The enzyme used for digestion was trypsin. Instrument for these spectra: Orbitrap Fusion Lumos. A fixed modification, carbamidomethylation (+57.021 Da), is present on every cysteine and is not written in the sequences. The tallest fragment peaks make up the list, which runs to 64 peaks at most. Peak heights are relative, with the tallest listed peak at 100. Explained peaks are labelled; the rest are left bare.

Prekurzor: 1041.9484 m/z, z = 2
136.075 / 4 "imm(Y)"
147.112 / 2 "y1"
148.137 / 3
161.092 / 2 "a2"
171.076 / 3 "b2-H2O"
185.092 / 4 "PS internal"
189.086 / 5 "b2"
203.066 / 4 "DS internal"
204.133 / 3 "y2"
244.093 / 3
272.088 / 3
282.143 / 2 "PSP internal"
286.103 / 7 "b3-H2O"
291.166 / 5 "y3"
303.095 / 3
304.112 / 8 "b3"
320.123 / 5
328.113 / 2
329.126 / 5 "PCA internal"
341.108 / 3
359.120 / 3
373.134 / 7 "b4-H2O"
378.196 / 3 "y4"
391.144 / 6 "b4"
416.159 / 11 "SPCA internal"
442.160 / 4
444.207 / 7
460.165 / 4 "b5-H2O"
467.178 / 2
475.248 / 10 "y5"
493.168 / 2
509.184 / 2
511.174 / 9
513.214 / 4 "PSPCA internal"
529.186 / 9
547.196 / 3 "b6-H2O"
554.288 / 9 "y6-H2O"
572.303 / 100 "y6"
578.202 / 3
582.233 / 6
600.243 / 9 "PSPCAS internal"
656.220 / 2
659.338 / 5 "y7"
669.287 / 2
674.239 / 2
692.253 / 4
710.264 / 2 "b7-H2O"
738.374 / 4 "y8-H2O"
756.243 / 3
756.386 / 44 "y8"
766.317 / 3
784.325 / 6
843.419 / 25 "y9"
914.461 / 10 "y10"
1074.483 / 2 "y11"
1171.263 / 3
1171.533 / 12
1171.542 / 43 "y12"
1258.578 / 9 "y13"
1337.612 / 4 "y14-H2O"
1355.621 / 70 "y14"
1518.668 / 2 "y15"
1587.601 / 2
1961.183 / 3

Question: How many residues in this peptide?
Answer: Residues: 21.

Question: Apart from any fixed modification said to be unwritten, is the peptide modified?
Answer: No reportable modification.

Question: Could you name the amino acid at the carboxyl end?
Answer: Lysine, written K.

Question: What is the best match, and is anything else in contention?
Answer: STDSSSYPSPCASPSPPSSGK
Estimated confidence: 0.99

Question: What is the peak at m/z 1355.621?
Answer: You are looking at y14 at m/z 1355.621, which corresponds to the last 14 residues (PSPCASPSPPSSGK), charge 1+.

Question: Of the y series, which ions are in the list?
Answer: y1, y2, y3, y4, y5, y6, y7, y8, y9, y10, y11, y12, y13, y14 and y15.